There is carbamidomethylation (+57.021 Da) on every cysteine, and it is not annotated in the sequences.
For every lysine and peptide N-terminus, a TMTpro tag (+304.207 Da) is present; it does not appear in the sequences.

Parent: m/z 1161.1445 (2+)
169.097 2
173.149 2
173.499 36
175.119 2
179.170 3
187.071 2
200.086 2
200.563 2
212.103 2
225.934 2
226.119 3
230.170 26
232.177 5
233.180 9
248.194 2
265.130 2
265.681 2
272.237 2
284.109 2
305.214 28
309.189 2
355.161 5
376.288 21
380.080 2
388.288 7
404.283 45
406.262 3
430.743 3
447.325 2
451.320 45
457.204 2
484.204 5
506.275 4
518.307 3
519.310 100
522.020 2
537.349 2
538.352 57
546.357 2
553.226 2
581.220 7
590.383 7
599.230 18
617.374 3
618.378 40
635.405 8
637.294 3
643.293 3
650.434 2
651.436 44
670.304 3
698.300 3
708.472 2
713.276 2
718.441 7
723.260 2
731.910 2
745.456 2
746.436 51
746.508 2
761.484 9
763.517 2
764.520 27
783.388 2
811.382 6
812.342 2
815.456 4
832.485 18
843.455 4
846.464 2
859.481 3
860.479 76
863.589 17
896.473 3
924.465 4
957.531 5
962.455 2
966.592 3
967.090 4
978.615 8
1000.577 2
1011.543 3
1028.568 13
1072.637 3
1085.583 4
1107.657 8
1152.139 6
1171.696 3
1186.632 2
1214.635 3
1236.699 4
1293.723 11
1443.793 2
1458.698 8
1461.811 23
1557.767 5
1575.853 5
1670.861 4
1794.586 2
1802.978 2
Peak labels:
169.097: int PA
187.071: int GE
212.103: int NP
226.119: int PAG
305.214: intact tag
355.161: int PAGE
376.288: a(1)
404.283: b(1)
451.320: y(1)
457.204: int DVQN
484.204: int PAGEE
519.310: b(2)
538.352: y(2)
590.383: a(3)
599.230: int PAGEED
618.378: b(3)
651.436: y(3)
718.441: a(4)
746.436: b(4)
746.508: y(4)-H2O
764.520: y(4)
832.485: a(5)
843.455: b(5)-NH3
860.479: b(5)
863.589: y(5)
957.531: b(6)
978.615: y(6)
1000.577: a(7)
1011.543: b(7)-NH3
1028.568: b(7)
1085.583: b(8)
1107.657: y(7)
1152.139: parent-H2O²⁺
1186.632: a(9)
1214.635: b(9)
1236.699: y(8)
1293.723: y(9)
1443.793: y(11)-H2O
1458.698: b(11)
1461.811: y(11)
1557.767: b(12)
1575.853: y(12)
1670.861: b(13)
1802.978: y(14)
Candidate: VDVQNPAGEEDVLLSK
How sure: 99%
Alternatives: n/a
Modifications: only the fixed ones | Theoretical neutral mass: 2320.2771 Da | Precursor error: -1.2 ppm | Intensity explained: 77% | Backbone bonds with an ion: 15 of 15 | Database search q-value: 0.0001

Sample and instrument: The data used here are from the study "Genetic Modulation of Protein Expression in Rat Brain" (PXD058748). The sample was taken from Rattus norvegicus. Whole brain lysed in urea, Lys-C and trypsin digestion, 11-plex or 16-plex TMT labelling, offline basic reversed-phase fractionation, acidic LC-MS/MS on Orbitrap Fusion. Conditions of this sample: material: whole brain. Proteins were subjected to digestion with trypsin. Acquired on Orbitrap Fusion with HCD.